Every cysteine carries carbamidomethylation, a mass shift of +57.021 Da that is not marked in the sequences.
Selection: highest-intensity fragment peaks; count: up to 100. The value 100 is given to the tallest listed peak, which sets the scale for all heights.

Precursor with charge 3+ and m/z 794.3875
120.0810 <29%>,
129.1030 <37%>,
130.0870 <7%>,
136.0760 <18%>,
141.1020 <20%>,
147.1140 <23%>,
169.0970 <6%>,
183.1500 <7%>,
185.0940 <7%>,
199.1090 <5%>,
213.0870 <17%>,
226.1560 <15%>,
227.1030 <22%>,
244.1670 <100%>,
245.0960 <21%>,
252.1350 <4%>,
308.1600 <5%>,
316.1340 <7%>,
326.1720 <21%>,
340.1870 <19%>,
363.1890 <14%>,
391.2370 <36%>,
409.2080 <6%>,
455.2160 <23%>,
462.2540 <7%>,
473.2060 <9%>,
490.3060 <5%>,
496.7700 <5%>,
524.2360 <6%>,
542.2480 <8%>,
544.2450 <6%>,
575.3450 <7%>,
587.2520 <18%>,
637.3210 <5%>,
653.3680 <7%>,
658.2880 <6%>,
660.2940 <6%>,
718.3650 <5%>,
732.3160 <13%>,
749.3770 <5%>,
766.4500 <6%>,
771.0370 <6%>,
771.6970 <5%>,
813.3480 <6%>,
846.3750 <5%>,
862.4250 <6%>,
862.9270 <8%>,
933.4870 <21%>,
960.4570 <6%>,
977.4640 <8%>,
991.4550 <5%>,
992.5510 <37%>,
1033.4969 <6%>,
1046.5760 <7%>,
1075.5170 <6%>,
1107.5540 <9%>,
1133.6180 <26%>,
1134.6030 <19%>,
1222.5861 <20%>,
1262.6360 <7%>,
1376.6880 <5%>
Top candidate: APM[Oxidation]IDNPEFKDDPELYVFPK (0.99)
Mods: oxidation on M3; Precursor mass error: +4.6 ppm; Backbone bonds with an ion: 14 of 19
What each peak is: 244.17 = y2+; 992.55 = y8+; 129.10 = y1-H2O+; 391.24 = y3+; 120.08 = F immonium; 147.11 = y1+; 455.22 = internal DPEL; 227.10 = internal PE; 245.10 = internal PM[Oxidation]; 1222.59 = y10+; 141.10 = a2+; 340.19 = internal PEL; 136.08 = Y immonium; 587.25 = internal PM[Oxidation]IDN; 213.09 = internal DP; 226.16 = y2-H2O+; 473.21 = internal PM[Oxidation]ID; 1107.55 = y9+; 862.93 = y14++ iso1; 316.13 = b3+; 653.37 = y5+; 130.09 = y1-NH3+; 185.09 = internal DP-CO; 169.10 = b2+; 544.25 = b5+; 1033.50 = y17++; 658.29 = b6+; 766.45 = y6+; 862.43 = y14++; 199.11 = internal PE-CO; 490.31 = y4+; 749.38 = y12++; 496.77 = y8++; 252.14 = b3-CH4SO+

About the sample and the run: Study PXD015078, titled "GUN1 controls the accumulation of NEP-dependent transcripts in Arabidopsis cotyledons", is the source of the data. Derived from Arabidopsis thaliana. Sample details: strain: Col-0; genotype: wild type; material: seedlings (cotyledons); treatment: none (no lincomycin); time: 6 days after sowing; extract: soluble protein fraction. The peptides come from proteins digested with trypsin. Instrument | Q Exactive.